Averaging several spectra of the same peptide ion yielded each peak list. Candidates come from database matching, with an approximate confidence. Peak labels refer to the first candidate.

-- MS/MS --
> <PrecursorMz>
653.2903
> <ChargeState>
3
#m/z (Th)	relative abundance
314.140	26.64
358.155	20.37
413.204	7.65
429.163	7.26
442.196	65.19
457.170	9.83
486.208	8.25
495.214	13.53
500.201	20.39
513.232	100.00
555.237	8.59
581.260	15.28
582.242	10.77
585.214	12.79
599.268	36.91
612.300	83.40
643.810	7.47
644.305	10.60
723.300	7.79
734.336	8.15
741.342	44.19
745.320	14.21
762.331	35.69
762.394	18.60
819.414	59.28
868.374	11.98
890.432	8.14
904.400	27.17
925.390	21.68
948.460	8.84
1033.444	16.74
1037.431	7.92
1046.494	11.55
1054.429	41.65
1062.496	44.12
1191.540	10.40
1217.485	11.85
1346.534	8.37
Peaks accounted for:
m/z 314.140: y3
m/z 442.196: y5
m/z 513.232: y6
m/z 612.300: y7
m/z 741.342: y8
m/z 904.400: y9
m/z 1033.444: y10
m/z 500.201: b6
m/z 599.268: b7
m/z 762.331: b8
m/z 925.390: b9
m/z 1054.429: b10
m/z 1217.485: b11
m/z 1346.534: b12
m/z 581.260: b7-H2O
m/z 582.242: b7-NH3
m/z 734.336: a8
m/z 555.237: int VYYE
m/z 585.214: int YEYE
First choice: ADGAGQVYYEYEVAGASAH
P(correct): 0.99
PTMs: none | Formula: C86H120N22O31 | Matched intensity: 67% | Residues whose order the peaks leave open: A1-Q6, G15-A16, S17-H19

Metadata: The sample is from Zea mays. The data were collected using CID fragmentation.